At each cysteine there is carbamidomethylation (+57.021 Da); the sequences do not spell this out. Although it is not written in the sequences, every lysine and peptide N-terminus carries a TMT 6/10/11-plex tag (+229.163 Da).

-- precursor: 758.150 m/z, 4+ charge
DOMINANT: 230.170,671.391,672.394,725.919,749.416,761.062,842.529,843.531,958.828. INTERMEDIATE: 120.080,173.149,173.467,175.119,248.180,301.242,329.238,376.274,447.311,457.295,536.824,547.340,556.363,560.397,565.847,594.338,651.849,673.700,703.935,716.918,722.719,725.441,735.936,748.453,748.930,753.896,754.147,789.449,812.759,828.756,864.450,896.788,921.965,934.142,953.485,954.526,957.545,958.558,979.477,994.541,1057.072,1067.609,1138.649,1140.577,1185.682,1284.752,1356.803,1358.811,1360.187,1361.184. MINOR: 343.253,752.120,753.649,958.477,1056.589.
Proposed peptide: LKQEDDDETEKFDAMGNK (0.99)
Modified residues: only the fixed ones
Explained intensity: 24%
Bonds covered: 9 of 17
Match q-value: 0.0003
Species: Chaetomium thermophilum
Precursor neutral mass: 3028.571 Da
Order not fixed by the main ion series: K2-D5, E8-K11, A14-M15, G16-N17
Assigned peaks:
mz,ion
120.080,Imm-F
230.170,cleaved tag
343.253,b1
376.274,y1
536.824,b5++
547.340,y3
594.338,b6++
651.849,b7++
673.700,b11+++
722.719,b12+++
749.416,y5
753.649,precursor-H2O++++
753.896,precursor-NH3++++
754.147,precursor-NH3++++ isotope
761.062,b13+++
864.450,y6
921.965,y12++
979.477,y13++
Looks chimeric with: VQVDPGQLAK, charge 2, m/z 756.96; its peaks: y2 447.311, b2 457.295, b3 556.363, y3 560.397, b4 671.391, y6 842.529

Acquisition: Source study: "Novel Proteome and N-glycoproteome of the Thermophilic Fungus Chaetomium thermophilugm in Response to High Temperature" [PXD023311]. The biological source of the sample is Thermochaetoides thermophila. Recorded for this sample: strain: CGMCC 3.17990; material: mycelium; medium: CCM medium; time: 3 days growth; temperature: 30, 50 and 55 °C mixed in one TMT set; fraction: 8. Proteins were digested with trypsin. Spectra from Q Exactive Plus, fragmentation method HCD.